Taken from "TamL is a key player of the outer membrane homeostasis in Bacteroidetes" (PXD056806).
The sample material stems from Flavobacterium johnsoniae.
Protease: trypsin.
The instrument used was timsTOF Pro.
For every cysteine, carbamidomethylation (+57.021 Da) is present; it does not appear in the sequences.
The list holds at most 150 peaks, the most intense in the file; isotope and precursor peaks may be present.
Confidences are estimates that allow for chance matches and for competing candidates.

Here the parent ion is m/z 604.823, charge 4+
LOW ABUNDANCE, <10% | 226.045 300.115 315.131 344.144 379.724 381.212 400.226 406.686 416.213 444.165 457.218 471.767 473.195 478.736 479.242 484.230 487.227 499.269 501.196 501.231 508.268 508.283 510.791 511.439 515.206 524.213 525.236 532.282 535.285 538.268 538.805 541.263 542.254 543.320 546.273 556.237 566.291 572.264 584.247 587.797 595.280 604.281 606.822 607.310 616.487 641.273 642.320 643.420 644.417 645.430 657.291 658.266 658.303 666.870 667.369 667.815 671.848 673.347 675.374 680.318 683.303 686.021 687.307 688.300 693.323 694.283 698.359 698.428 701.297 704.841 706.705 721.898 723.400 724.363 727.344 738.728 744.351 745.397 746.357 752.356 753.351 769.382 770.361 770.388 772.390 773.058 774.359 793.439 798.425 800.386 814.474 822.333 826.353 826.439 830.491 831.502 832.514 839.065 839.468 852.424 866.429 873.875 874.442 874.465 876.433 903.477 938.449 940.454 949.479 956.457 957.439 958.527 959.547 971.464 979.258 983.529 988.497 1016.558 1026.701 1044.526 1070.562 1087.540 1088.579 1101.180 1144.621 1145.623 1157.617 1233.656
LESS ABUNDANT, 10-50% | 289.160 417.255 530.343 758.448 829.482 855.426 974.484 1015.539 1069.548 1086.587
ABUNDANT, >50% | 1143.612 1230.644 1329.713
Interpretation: VSIDKDNTTIVSGAGEADIIKNR 0.99
Calculated mass: 2415.2605 Da
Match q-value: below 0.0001
Taxon: Flavobacterium johnsoniae
Observed mass: 2415.263 Da
Stretches of unproven order: S2-K5, D6-N7, N22-R23
Explained peaks: y2 +NR 289.160, y3 +K 417.255, y4 +I 530.343, y5 +I 643.420, y6 +D 758.448, y6^2 379.724, y7 +A 829.482, y8 +E 958.527, y9 +G 1015.539, y9^2 508.283, y10 +A 1086.587, y11 +G 1143.612, y12 +S 1230.644, y13 +V 1329.713, y14^2 +I 721.898, y22^3 773.058, b5 543.320, b7 +DN 772.390, b9 +TT 974.484, b10 +I 1087.540, y3-NH3 400.226, y9-H2O^2 499.269, y12-H2O^2 606.822, y12-NH3^2 607.310, b8-H2O 855.426, b9-H2O 956.457, b9-NH3 957.439, b9-H2O^2 478.736, b10-H2O 1069.548, b10-H2O^2 535.285, GAGE internal 315.131, DKDN internal 473.195, y7 M+1 830.491, y11 M+1 1144.621, y11 M+2 1145.623